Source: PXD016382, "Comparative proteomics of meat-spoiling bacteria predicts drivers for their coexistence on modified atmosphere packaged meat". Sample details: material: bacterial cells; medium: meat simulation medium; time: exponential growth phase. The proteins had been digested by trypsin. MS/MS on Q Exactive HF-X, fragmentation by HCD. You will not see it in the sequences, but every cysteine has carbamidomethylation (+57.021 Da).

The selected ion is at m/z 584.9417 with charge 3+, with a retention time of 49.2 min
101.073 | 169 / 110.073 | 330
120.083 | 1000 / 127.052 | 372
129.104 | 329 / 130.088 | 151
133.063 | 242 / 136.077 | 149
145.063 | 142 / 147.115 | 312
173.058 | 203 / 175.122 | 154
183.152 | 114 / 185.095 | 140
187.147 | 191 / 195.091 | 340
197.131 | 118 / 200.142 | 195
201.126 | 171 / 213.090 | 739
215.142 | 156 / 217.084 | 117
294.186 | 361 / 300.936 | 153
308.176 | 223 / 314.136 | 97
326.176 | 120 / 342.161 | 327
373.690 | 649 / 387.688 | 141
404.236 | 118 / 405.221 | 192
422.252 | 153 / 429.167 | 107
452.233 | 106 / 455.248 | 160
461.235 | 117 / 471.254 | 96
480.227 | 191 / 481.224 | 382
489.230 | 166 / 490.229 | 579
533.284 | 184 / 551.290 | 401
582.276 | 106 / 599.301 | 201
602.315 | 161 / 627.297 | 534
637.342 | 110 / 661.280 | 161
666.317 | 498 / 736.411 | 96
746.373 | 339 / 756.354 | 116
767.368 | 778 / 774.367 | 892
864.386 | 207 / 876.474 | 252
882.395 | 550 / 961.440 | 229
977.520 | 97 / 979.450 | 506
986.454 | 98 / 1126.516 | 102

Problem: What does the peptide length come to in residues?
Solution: Peptide length = 15 residues.

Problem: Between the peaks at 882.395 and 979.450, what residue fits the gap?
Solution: The separation is 97.055, consistent with proline (P) at residue mass 97.053.

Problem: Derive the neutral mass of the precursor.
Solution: M = (m/z − 1.00728) × 3 = 1751.803 Da.

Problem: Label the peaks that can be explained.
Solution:
- 147.115: y1+
- 294.186: y2+
- 551.290: y4+
- 666.317: y5+
- 767.368: y6+
- 882.395: y7+
- 979.450: y8+
- 490.229: y8++
- 1126.516: y9+
- 173.058: b2+
- 480.227: b5+
- 627.297: b6+
- 774.367: b7+
- 387.688: b7++
- 986.454: b9+
- 129.104: y1-H2O+
- 130.088: y1-NH3+
- 404.236: y3-H2O+
- 405.221: y3-NH3+
- 533.284: y4-H2O+
- 864.386: y7-H2O+
- 961.440: y8-H2O+
- 481.224: y8-H2O++
- 756.354: b7-H2O+
- 145.063: a2+
- 452.233: a5+
- 599.301: a6+
- 746.373: a7+
- 185.095: internal-PD-CO
- 195.091: internal-GH
- 213.090: internal-PD
- 217.084: internal-DT
- 308.176: internal-IGH
- 342.161: internal-GHF
- 429.167: internal-PDTD
- 455.248: internal-IGHF
- 489.230: internal-GHFF
- 101.073: imm Q
- 110.073: imm H
- 120.083: imm F

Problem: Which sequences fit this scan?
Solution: GDIGHFFPDTDEQFK (confidence 99%)

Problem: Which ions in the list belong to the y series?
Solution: y1, y2, y4, y5, y6, y7, y8 and y9.

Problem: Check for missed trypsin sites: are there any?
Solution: Missed cleavages: none.